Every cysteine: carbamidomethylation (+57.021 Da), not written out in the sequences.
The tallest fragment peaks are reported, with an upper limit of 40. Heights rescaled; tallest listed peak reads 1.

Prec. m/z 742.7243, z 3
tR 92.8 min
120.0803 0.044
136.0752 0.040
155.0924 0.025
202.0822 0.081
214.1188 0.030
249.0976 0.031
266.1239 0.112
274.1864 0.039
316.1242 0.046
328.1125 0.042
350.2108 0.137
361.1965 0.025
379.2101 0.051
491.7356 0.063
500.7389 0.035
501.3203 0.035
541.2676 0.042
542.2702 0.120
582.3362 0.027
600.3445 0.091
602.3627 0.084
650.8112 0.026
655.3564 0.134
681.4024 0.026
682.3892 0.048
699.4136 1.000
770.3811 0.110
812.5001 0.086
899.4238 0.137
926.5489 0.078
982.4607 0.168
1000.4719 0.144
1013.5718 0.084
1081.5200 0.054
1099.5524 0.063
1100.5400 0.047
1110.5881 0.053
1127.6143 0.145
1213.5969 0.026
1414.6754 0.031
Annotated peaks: 274.1864 [y(2)+ +RV]; 501.3203 [y(4)+ +NL]; 602.3627 [y(5)+ +T]; 699.4136 [y(6)+ +P]; 350.2108 [y(6)++]; 812.5001 [y(7)+ +I]; 926.5489 [y(8)+ +N]; 1013.5718 [y(9)+ +S]; 1127.6143 [y(10)+ +N]; 266.1239 [b(2)+ +HQ]; 379.2101 [b(3)+ +L]; 542.2702 [b(4)+ +Y]; 655.3564 [b(5)+ +I]; 770.3811 [b(6)+ +D]; 899.4238 [b(7)+ +E]; 1000.4719 [b(8)+ +T]; 500.7389 [b(8)++]; 1099.5524 [b(9)+ +V]; 1213.5969 [b(10)+ +N]; 650.8112 [b(11)++ +S]; 1414.6754 [b(12)+ +N]; 681.4024 [y(6)-H2O+]; 682.3892 [y(6)-NH3+]; 1110.5881 [y(10)-NH3+]; 249.0976 [b(2)-NH3+]; 361.1965 [b(3)-H2O+]; 982.4607 [b(8)-H2O+]; 491.7356 [b(8)-H2O++]; 1081.5200 [b(9)-H2O+]; 541.2676 [b(9)-H2O++]; 202.0822 [internal NS]; 214.1188 [internal VN]; 316.1242 [internal NSN]; 582.3362 [internal PTNLR]; 136.0752 [immonium Y]
Proposed peptide: HQLYIDETVNSNIPTNLRV
Assignment confidence: very strong
Chemical formula: C97H156N28O32; Theoretical neutral mass: 2225.1440 Da; Precursor error: +3.2 ppm; Bonds covered: 15 of 18; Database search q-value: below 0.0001; Protein: Fibrinogen beta chain (FGB, P02675); Organism: Homo sapiens; Cleavage: one end was not made by the enzyme

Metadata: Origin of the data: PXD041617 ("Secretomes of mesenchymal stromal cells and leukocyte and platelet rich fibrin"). The specimen is from Homo sapiens. The sample: material: L-PRF conditioned medium; extract: conditioned medium, 3 kDa ultrafiltration. enzyme=trypsin. Instrument and fragmentation method: LTQ Orbitrap Elite, HCD.